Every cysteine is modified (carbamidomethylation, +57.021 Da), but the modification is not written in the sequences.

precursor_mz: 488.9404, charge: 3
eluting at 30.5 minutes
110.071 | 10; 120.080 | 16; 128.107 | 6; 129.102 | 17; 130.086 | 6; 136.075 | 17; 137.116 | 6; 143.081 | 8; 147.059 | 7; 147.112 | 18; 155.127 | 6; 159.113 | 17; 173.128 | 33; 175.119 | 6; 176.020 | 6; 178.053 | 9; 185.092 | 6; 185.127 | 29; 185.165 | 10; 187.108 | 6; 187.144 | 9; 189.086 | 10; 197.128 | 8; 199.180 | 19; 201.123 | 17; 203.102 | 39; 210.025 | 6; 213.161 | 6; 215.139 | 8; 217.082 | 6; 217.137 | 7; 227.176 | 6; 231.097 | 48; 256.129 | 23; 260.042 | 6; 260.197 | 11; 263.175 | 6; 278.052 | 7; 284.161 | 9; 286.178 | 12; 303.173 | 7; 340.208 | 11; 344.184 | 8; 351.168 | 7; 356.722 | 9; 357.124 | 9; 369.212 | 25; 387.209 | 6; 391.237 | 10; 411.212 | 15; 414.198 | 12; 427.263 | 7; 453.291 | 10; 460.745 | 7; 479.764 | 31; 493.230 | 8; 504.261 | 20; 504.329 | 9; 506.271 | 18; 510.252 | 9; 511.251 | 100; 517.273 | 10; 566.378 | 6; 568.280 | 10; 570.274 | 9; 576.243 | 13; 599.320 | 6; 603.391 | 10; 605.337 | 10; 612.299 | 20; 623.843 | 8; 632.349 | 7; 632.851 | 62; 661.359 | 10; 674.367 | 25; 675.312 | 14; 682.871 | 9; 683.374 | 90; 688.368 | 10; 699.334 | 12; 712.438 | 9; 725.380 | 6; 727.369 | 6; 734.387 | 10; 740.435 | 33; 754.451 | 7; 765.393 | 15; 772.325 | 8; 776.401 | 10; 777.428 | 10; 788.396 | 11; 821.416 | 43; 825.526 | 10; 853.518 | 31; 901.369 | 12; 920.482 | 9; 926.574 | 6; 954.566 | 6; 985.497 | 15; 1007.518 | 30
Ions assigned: 185.127 = y1+ +R(+10) | 414.198 = y3+ +ND | 511.251 = y4+ +P | 256.129 = y4++ | 612.299 = y5+ +T | 725.380 = y6+ +L | 985.497 = y8+ +PY | 632.851 = y10++ +LR(+10) | 683.374 = y11++ +T | 201.123 = b2+ +VT | 740.435 = b6+ | 853.518 = b7+ +L | 427.263 = b7++ | 954.566 = b8+ +T | 623.843 = y10-H2O++ | 674.367 = y11-H2O++ | 173.128 = a2+ | 712.438 = a6+ | 825.526 = a7+ | 926.574 = a8+ | 136.075 = immonium Y
Peptide call: VTLR(+10)PYLTPNDR(+10) - 0.99
Modified residues: a heavy SILAC label on R4 and a heavy SILAC label on R12; Monoisotopic mass: 1463.8000 Da; Error: -0.4 ppm; Share of listed intensity explained: 38%; Backbone bonds with an ion: 8 of 11; Source protein: Aminopeptidase N (ANPEP, P15144)

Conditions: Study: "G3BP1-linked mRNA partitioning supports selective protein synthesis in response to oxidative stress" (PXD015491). The sample material stems from Homo sapiens. Sample conditions: strain: PC-3; material: cells; extract: streptavidin pull-down of APEX-biotinylated proteins; silac mix: light empty-vector APEX control and heavy APEX-G3BP1. Proteolysis: trypsin. MS instrument: Orbitrap Fusion Lumos | fragmentation: HCD.